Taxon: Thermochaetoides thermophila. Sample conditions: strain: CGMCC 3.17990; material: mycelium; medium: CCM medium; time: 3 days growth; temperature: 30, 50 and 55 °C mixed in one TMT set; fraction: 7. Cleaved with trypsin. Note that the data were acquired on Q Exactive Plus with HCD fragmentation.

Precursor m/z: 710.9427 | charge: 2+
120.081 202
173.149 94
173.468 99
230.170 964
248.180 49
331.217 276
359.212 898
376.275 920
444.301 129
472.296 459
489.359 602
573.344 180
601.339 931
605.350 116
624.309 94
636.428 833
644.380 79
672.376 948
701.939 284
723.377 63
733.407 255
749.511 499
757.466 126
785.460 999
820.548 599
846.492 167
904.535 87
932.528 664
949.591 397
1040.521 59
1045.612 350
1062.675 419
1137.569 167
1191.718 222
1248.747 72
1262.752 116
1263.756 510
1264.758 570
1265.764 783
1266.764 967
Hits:
- [+229.1629]-ELEALFLK[+229.1629]: 99%
PTMs: a TMT 6/10/11-plex tag on the N-terminus and a TMT 6/10/11-plex tag on K8
Calculated monoisotopic mass: 1419.8743 Da
Share of listed intensity explained: 73%
Bonds covered: 7 of 7
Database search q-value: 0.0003
Protein: Xaa-Pro aminopeptidase (CTHT_0021370, G0S3I4)
Taxon: Chaetomium thermophilum
Measured neutral mass: 1419.871 Da
Labelled peaks:
mz,ion
785.46,b5+
230.17,tag ion
672.38,b4+
601.34,b3+
376.28,y1+
359.21,b1+
636.43,y3+
932.53,b6+
489.36,y2+
820.55,y5+
749.51,y4+
472.30,b2+
1062.68,y7+
949.59,y6+
1045.61,b7+
701.94,parent-H2O++
331.22,a1+
120.08,immonium F
573.34,a3+
444.30,a2+
757.47,a5+
904.54,a6+
644.38,a4+